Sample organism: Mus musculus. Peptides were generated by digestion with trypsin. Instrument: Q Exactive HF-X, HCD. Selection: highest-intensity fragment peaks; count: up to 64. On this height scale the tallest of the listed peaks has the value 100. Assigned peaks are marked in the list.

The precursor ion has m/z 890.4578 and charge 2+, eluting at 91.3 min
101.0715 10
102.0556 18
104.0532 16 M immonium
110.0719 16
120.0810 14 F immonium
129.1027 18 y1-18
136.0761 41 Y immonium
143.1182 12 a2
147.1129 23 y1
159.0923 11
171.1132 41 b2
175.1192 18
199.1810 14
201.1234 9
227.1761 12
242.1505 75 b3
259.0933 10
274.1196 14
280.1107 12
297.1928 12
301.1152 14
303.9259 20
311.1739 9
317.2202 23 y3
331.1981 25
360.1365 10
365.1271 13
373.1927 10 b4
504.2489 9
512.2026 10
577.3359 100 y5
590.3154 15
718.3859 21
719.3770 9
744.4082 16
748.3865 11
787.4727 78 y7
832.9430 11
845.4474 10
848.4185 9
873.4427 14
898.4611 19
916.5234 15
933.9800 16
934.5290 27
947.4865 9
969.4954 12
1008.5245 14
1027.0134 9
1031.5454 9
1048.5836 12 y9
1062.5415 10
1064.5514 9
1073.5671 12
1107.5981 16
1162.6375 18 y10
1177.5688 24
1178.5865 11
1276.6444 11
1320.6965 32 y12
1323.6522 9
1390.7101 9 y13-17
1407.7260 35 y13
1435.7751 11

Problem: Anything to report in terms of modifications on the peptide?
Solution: Nope.

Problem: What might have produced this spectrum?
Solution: VAAMSGTNNFPLPYGIK
Match confidence: 0.99
Lower-ranked matches: none
Probably co-isolated: C[Carbamidomethyl]FGFVTYSNVEEADAAMAASPHAVDGNTVELKR [z=4] - y1 at 175.12, b3 at 365.13, y8 at 916.52, y9 at 1031.55, y13 at 1435.78